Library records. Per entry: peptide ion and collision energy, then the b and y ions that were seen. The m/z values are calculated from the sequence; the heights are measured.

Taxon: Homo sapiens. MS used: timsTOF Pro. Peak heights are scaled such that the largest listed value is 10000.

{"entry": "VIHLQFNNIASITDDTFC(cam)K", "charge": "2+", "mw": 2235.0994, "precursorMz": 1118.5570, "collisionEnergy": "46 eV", "MZ": [307.1435,350.2187,454.2119,463.3027,555.2595,591.3613,670.2865,738.4297,785.3134,852.4727,886.3611,966.5156,999.4452,1079.5996,1086.4772,1150.6367,1157.5143,1237.6688,1350.7528,1384.6414,1498.6842,1645.7527,1681.8544], "ab": [7759,10000,5396,5454,2605,9941,6304,4304,1758,3940,9331,6240,7271,5210,2363,7153,4121,5093,1455,2969,2666,6123,3091], "label": ["y2+","b3+","y3+","b4+","y4+","b5+","y5+","b6+","y6+","b7+","y7+","b8+","y8+","b9+","y9+","b10+","y10+","b11+","b12+","y12+","y13+","y14+","b15+"]}

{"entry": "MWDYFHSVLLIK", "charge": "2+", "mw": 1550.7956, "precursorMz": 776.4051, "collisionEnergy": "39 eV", "MZ": [260.1969,318.1271,433.1540,596.2173,672.4655,809.5244,880.3447,956.5928,967.3767,1066.4451,1119.6561,1179.5292,1234.6830,1292.6133], "ab": [4607,5151,5093,5029,4727,2605,2605,3274,3577,3999,10000,3516,4060,4424], "label": ["y2+","b2+","b3+","b4+","y6+","y7+","b6+","y8+","b7+","b8+","y9+","b9+","y10+","b10+"]}

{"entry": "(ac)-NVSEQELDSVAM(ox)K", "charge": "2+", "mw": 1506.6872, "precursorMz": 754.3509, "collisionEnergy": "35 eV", "MZ": [343.1612,600.2624,908.4393,1036.4979,1165.5405], "ab": [7554,7998,5630,10000,4221], "label": ["b3+","b5+","y8+","y9+","y10+"]}

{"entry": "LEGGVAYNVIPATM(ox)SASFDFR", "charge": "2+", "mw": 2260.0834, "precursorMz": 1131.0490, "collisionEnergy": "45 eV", "MZ": [527.2824,584.2827,671.3148,690.3457,804.3887,903.4570,1016.5411,1077.4669,1113.5939,1245.5569,1358.6409], "ab": [10000,8750,8833,5918,3750,5752,8081,7334,3000,7168,5498], "label": ["b6+","y4+","y5+","b7+","b8+","b9+","b10+","y9+","b11+","y11+","y12+"]}

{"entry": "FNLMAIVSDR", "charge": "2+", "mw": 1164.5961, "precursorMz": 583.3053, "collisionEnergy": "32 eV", "MZ": [262.1186,375.2027,377.1779,476.2463,577.2803,589.3304,660.3675,791.4080,904.4921,1018.5350], "ab": [6250,10000,5059,7021,5356,9048,9941,8394,9521,2856], "label": ["b2+","b3+","y3+","y4+","b5+","y5+","y6+","y7+","y8+","y9+"]}

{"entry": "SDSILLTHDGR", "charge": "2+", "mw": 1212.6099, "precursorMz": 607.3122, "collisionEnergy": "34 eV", "MZ": [232.1404,290.0983,347.1674,403.1823,484.2263,516.2664,585.2739,698.3580,811.4421,924.5261,1011.5582], "ab": [10000,5410,9175,6528,8589,3176,4883,5117,9883,4766,3823], "label": ["y2+","b3+","y3+","b4+","y4+","b5+","y5+","y6+","y7+","y8+","y9+"]}

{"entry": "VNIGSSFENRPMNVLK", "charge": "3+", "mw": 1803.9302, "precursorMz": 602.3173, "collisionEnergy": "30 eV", "MZ": [214.1186,359.2653,486.2764,666.8219,667.8479,701.4014,705.3566,711.3639,723.8433,739.8746,796.4167,853.4382,971.5455,1100.5881,1247.6565,1421.7206], "ab": [5459,3074,7065,7017,5186,3027,3257,4451,1697,10000,1101,4541,3762,1238,3210,3899], "label": ["b2+","y3+","y8++","b12++","y11++","y6+","b7+","y12++","b13++","y13++","y14++","y15++","y8+","y9+","y10+","y12+"]}

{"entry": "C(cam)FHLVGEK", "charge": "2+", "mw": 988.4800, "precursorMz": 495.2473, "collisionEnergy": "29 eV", "MZ": [432.2453,445.1653,545.3293,558.2493,682.3882,843.3818], "ab": [10000,9214,8877,6631,8652,7080], "label": ["y4+","b3+","y5+","b4+","y6+","b7+"]}

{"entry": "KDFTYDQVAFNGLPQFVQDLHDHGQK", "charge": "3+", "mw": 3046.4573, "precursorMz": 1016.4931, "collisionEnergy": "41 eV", "MZ": [469.2518,475.2279,584.2787,750.3619,774.8813,834.4217,898.3941,949.4486,997.4625,1068.4996,1075.5425,1077.5072,1176.5756,1232.6002,1290.1136], "ab": [5034,4014,6436,7578,10000,3376,4778,4014,3950,1783,7705,3694,5034,3503,7900], "label": ["y4+","y8++","y5+","b13++","y13++","y7+","b7+","y8+","b8+","b9+","y19++","y9+","y10+","b21++","b22++"]}

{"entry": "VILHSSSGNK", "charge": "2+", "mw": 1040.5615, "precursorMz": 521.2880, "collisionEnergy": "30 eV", "MZ": [463.3027,492.2412,550.3348,579.2733,716.3322,829.4163,942.5003], "ab": [3835,9248,2054,3562,6987,10000,5615], "label": ["b4+","y5+","b5+","y6+","y7+","y8+","y9+"]}

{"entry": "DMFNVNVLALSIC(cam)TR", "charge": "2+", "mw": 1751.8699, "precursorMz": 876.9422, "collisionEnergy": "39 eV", "MZ": [436.1973,508.1860,549.2814,607.2545,721.2974,749.3975,820.3658,820.4346,933.4499,933.5186,1004.4870,1032.5870,1117.5710,1146.6300,1204.6030,1245.6984], "ab": [8037,4314,7744,980,3333,7842,7744,6860,3823,4509,6763,10000,6963,5488,6177,5688], "label": ["y3+","b4+","y4+","b5+","b6+","y6+","b7+","y7+","b8+","y8+","b9+","y9+","b10+","y10+","b11+","y11+"]}

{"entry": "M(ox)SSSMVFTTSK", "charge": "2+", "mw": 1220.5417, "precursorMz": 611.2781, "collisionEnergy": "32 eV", "MZ": [234.1448,335.1925,583.3086,639.2477,682.3770,813.4175,900.4495,987.4816,1074.5135], "ab": [8853,10000,2815,3735,7817,5806,3965,5171,6265], "label": ["y2+","y3+","y5+","b6+","y6+","y7+","y8+","y9+","y10+"]}

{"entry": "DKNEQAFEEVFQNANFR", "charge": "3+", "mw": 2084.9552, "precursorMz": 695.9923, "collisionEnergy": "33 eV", "MZ": [375.1881,436.2303,507.2674,615.2733,621.3104,686.3104,749.3689,825.8734,833.3788,896.4373,962.4214,995.5057,1091.4640], "ab": [5728,3345,2491,2954,2812,1174,2954,10000,2349,3486,2313,2206,2563], "label": ["y6++","y3+","y4+","b5+","y5+","b6+","y6+","b14++","b7+","y7+","b8+","y8+","b9+"]}

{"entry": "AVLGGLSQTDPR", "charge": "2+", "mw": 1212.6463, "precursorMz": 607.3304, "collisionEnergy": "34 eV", "MZ": [272.1717,616.3049,703.3369,873.4424,930.4639,942.4891,1043.5480], "ab": [10000,6689,1931,9653,5518,3862,621], "label": ["y2+","y5+","y6+","y8+","y9+","b10+","y10+"]}